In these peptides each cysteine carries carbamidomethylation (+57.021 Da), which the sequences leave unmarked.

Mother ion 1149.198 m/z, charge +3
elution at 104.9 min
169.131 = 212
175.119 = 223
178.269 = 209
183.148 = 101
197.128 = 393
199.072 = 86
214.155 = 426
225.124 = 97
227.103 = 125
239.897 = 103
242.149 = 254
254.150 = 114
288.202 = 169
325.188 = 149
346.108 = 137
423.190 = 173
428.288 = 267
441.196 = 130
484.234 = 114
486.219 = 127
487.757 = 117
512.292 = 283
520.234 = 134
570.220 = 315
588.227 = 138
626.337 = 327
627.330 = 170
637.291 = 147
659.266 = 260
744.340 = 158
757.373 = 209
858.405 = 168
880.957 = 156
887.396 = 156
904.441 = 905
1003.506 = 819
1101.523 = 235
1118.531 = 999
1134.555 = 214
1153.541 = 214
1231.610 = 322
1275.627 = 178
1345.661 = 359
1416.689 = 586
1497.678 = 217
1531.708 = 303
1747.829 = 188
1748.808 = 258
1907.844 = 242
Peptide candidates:
#1 QIESM[+15.9949]AISLYGSEICSEDANLDVFMNSHIR (0.99)
Mods: oxidation on M5 | Elemental formula: C145H229N39O52S3 | Calculated mass: 3444.5636 Da | Explained intensity: 63% | Protein: Amine oxidase domain-containing protein (g.28406, A0A1B6GBZ3) | Position in protein: 192-221
Peak labels:
169.131 = 212 "n/a"
175.119 = 223 "y1"
178.269 = 209 "n/a"
183.148 = 101 "n/a"
197.128 = 393 "n/a"
199.072 = 86 "n/a"
214.155 = 426 "a2"
225.124 = 97 "b2-NH3"
227.103 = 125 "n/a"
239.897 = 103 "n/a"
242.149 = 254 "b2"
254.150 = 114 "n/a"
288.202 = 169 "y2"
325.188 = 149 "n/a"
346.108 = 137 "n/a"
423.190 = 173 "n/a"
428.288 = 267 "n/a"
441.196 = 130 "b4-NH3"
484.234 = 114 "n/a"
486.219 = 127 "n/a"
487.757 = 117 "n/a"
512.292 = 283 "y4"
520.234 = 134 "n/a"
570.220 = 315 "n/a"
588.227 = 138 "b5-NH3"
626.337 = 327 "y5"
627.330 = 170 "n/a"
637.291 = 147 "n/a"
659.266 = 260 "b6-NH3"
744.340 = 158 "n/a"
757.373 = 209 "y6"
858.405 = 168 "b8-H2O"
880.957 = 156 "n/a"
887.396 = 156 "n/a"
904.441 = 905 "y7"
1003.506 = 819 "y8"
1101.523 = 235 "y9-NH3"
1118.531 = 999 "y9"
1134.555 = 214 "b10-H2O"
1153.541 = 214 "n/a"
1231.610 = 322 "y10"
1275.627 = 178 "n/a"
1345.661 = 359 "y11"
1416.689 = 586 "y12"
1497.678 = 217 "n/a"
1531.708 = 303 "y13"
1747.829 = 188 "y15"
1748.808 = 258 "n/a"
1907.844 = 242 "y16"

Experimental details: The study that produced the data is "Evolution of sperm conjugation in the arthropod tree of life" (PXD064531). The sample: organism: Cuerna striata; material: spermatostyles (pooled from several males); extract: SDS-PAGE gel slice, in-gel tryptic digest; fraction: gel slice 4. Proteolysis: trypsin. The instrument in this experiment was Orbitrap Fusion Lumos.